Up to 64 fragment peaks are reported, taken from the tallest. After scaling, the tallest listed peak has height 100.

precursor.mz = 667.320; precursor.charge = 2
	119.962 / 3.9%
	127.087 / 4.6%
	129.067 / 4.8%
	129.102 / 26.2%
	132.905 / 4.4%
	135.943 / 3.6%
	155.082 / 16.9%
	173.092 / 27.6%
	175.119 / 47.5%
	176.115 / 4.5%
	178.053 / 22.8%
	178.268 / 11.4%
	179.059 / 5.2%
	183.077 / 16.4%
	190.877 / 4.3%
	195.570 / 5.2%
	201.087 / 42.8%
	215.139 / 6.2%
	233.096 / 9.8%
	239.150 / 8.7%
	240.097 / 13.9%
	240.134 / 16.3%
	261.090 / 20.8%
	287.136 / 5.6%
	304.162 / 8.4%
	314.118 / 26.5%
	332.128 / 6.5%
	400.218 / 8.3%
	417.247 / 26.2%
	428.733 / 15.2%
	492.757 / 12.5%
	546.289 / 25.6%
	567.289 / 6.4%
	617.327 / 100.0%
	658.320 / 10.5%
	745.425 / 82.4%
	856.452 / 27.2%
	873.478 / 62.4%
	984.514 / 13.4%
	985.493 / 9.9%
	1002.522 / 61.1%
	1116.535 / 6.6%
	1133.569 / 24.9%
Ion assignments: [(175.119, "y1"), (304.162, "y2"), (417.247, "y3"), (546.289, "y4"), (617.327, "y5"), (745.425, "y6"), (873.478, "y7"), (1002.522, "y8"), (1133.569, "y9"), (567.289, "y9 2+"), (201.087, "b2"), (332.128, "b3"), (287.136, "y2-NH3"), (400.218, "y3-NH3"), (856.452, "y7-NH3"), (428.733, "y7-NH3 2+"), (984.514, "y8-H2O"), (985.493, "y8-NH3"), (492.757, "y8-H2O 2+"), (1116.535, "y9-NH3"), (183.077, "b2-H2O"), (314.118, "b3-H2O"), (173.092, "a2"), (658.320, "p-H2O 2+"), (233.096, "int ME-CO"), (261.090, "int ME")]
Possible sequences:
1) EAMEQKAELER	0.90
Modifications: none
Cleavages seen: 9 of 10
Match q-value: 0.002
Specificity: one end was not made by the enzyme
Order not fixed by the main ion series: E1-A2

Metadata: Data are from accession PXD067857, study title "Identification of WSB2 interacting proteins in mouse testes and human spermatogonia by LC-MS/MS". The study's record names Homo sapiens and Mus musculus. Sample conditions: material: testis lysate; treatment: control IgG pull-down. Digestion protease: trypsin. Source instrument: Orbitrap Fusion Lumos. These are deconvoluted peaks, so an ion of higher charge, the precursor included, can appear at its 1+ m/z.